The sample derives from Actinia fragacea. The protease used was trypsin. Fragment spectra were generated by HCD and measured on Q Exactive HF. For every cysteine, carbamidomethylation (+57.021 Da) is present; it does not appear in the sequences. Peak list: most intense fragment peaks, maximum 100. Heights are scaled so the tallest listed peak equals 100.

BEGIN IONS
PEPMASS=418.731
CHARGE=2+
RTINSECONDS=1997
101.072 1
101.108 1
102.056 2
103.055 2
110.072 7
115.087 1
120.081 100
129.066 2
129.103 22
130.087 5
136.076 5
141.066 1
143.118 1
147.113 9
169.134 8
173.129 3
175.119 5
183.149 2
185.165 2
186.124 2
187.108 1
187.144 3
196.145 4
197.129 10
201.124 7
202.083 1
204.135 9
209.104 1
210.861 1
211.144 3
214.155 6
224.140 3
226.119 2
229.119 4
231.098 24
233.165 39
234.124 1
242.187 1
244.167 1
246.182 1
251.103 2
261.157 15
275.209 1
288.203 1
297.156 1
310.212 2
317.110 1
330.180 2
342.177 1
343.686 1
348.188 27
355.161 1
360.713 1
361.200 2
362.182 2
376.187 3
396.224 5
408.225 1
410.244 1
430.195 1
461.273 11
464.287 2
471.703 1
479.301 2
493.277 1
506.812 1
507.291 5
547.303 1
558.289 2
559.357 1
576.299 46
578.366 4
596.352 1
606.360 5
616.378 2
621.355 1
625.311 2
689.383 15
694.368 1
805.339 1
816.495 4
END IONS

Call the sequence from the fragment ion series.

Neutral mass 835.447 Da (precursor m/z 418.731, 2+).

Here is the y series, read from the C-terminus and starting from water plus a proton (19.018):
y1 147.113: +128.095 = K
y2 204.135: +57.022 = G
y4 348.188: +144.053 = a mass that would fit G + S
y5 461.273: +113.085 = L/I
y7 689.383: +228.110 = a mass that would fit D + L/I, or E + V, or M + P
Taking the last y ion from MH+ leaves 147.07 = F

b series, read from the N-terminus, beginning at a proton (1.007):
b2 261.157: +260.150 = a mass that would fit F + L/I
b3 376.187: +115.030 = D
b5 576.299: +200.112 = a mass that would fit L/I + S, or T + V
Spacing between the final b ion and MH+ minus water: 242.15 = a mass that would fit E + L/I, or K + N

Joining the ladders at b 261.157 and y 689.383: 113.08 = L/I
Joining the ladders at b 576.299 and y 348.188: 87.02 = S
Joining the ladders at b 576.299 and y 204.135: 57.03 = G

The peptide that matches is FLDISGGK, with a calculated mass of 835.444 Da. The ladders do not distinguish L from I.

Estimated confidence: 99%
Marked peaks: 101.11: immonium K, 120.08: immonium F, 129.10: y1-18, 130.09: y1-17, 147.11: y1, 173.13: int. IS-28, 186.12: y2-18, 187.11: y2-17, 201.12: int. IS, 202.08: int. SGG, 204.14: y2, 229.12: int. LD, 233.17: a2, 261.16: b2, 330.18: y4-18, 348.19: y4, 376.19: b3, 461.27: y5, 558.29: b5-18, 576.30: b5, 689.38: y7